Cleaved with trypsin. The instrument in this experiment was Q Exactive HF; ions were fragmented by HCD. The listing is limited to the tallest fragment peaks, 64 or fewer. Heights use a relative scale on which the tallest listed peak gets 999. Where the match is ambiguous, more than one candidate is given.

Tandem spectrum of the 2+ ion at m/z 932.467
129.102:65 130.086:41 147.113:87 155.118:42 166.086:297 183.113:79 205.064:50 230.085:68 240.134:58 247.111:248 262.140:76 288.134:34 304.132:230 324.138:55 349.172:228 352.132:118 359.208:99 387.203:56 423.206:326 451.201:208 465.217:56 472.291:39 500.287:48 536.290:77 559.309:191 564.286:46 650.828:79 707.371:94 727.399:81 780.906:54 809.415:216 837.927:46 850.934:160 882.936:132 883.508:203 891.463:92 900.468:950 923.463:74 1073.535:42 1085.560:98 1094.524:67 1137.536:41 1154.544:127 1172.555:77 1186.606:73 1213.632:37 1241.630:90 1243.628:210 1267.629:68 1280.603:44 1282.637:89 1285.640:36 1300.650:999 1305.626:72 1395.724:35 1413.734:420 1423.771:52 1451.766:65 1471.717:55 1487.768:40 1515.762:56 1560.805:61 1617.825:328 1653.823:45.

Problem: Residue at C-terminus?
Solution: Lysine (K).

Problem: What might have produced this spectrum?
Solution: VM(+15.99)GFIGGTSDRPAPISDK
Conf.: 99%

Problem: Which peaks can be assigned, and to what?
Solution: {"y1-H2O": 129.102, "y1-NH3": 130.086, "y1": 147.113, "b2-CH4SO": 183.113, "int(M(+15.99)G)": 205.064, "b3-CH4SO": 240.134, "b2": 247.111, "y2": 262.140, "b3": 304.132, "y3": 349.172, "int(M(+15.99)GF)": 352.132, "b4-CH4SO": 387.203, "a4": 423.206, "b4": 451.201, "int(M(+15.99)GFI)": 465.217, "b5-CH4SO": 500.287, "a5": 536.290, "y5": 559.309, "b5": 564.286, "y13++": 650.828, "y14++": 707.371, "y7": 727.399, "y15++": 780.906, "y16++": 809.415, "y17-CH4SO++": 850.934, "y17++": 882.936, "y8": 883.508, "precursor-CH4SO++": 900.468, "precursor-H2O++": 923.463, "b11-CH4SO": 1073.535, "y10": 1085.560, "b11": 1137.536, "y11": 1186.606, "b13-CH4SO": 1241.630, "y12": 1243.628, "y13-H2O": 1282.637, "y13": 1300.650, "b13": 1305.626, "y14-H2O": 1395.724, "y14": 1413.734, "b15-CH4SO": 1451.766, "a15": 1487.768, "b15": 1515.762, "y15": 1560.805, "y16": 1617.825, "b17-CH4SO": 1653.823}

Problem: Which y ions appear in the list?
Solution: y1, y2, y3, y5, y7, y8, y10, y11, y12, y13, y14, y15, y16 and y17.

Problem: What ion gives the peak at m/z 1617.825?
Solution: At m/z 1617.825: y16, corresponding to the last 16 residues (GFIGGTSDRPAPISDK), charge 1+.